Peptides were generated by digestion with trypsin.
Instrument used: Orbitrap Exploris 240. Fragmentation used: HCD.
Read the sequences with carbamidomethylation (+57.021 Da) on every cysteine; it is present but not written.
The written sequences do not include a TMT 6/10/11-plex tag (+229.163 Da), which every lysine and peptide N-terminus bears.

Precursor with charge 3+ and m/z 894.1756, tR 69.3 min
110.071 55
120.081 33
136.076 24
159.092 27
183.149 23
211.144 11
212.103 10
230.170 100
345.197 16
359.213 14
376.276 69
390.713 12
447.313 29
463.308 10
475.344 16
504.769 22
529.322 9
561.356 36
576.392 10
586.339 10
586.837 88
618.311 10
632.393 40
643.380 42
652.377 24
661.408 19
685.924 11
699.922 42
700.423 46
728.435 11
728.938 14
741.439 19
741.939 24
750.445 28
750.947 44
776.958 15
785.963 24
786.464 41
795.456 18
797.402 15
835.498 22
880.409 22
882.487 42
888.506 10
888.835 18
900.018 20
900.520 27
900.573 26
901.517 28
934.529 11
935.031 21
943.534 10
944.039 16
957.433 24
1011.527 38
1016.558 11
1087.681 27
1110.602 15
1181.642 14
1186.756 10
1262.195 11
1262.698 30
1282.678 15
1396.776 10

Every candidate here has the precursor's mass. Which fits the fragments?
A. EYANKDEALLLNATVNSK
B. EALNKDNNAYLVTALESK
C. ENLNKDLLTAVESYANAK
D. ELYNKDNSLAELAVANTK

C = ENLNKDLLTAVESYANAK. Matched fragment ions of the b and y series: 3 for A, 3 for B, 21 for C and 2 for D.

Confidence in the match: very high
Fragment ions: 230.170 [intact tag], 586.837 [b6^2], 376.276 [y1], 700.423 [int LNKD], 750.947 [b9^2 M+1], 643.380 [b7^2], 882.487 [y6], 699.922 [b8^2], 786.464 [b10^2 M+1], 632.393 [y4], 1011.527 [y7], 561.356 [y3], 447.313 [y2], 750.445 [b9^2], 900.520 [b12^2 M+1], 785.963 [b10^2], 136.076 [Y immonium], 741.939 [b9-H2O^2 M+1], 835.498 [b11^2], 935.031 [b13-H2O^2 M+1], 900.018 [b12^2], 741.439 [b9-H2O^2], 888.835 [parent-NH3^3 M+1], 795.456 [y5], 944.039 [b13^2 M+1], 1282.678 [y10], 776.958 [b10-H2O^2], 1110.602 [y8], 1181.642 [y9], 359.213 [b1], 1016.558 [b14-NH3^2], 934.529 [b13-H2O^2], 943.534 [b13^2], 888.506 [parent-NH3^3], 586.339 [b3], 529.322 [b5^2]